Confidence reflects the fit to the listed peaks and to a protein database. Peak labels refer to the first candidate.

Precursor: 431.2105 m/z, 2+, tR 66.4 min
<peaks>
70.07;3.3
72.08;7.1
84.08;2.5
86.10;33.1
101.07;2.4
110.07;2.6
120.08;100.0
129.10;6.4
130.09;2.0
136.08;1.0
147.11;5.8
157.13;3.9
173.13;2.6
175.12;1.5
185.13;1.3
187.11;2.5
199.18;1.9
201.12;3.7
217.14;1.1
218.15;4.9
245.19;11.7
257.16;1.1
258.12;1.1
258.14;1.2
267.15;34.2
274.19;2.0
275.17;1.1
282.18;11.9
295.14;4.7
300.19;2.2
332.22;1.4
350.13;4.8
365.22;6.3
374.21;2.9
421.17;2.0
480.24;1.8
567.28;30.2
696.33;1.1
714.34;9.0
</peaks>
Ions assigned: y1 147.11; y2 218.15; y3 365.22; y4 480.24; y5 567.28; y6 714.34; b2 295.14; y1-H2O 129.10; y1-NH3 130.09; y2-NH3 201.12; y6-H2O 696.33; a2 267.15; FSD internal 350.13; SDFA internal 421.17; immonium K-NH3 84.08; immonium F 120.08
Assignment: FFSDFAK (prob. 0.99)
Mods: none | Chemical formula: C43H56N8O11 | Intensity explained: 69% | Bond coverage: 6 of 6 | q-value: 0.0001 | Protein's organism: Cryptococcus neoformans

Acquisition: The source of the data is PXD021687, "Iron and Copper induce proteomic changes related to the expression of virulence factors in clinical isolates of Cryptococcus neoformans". Taxonomy: Cryptococcus neoformans VNI. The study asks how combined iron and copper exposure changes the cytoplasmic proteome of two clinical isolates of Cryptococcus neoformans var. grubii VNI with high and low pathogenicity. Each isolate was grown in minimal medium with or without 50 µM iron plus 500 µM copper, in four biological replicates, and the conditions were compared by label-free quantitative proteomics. Experimental condition: strain: clinical isolate 2807 (VNI); material: cytoplasmic protein extract of yeast cells; medium: minimal medium. The peptides come from proteins digested with trypsin. What were the spectra measured on? Q Exactive HF.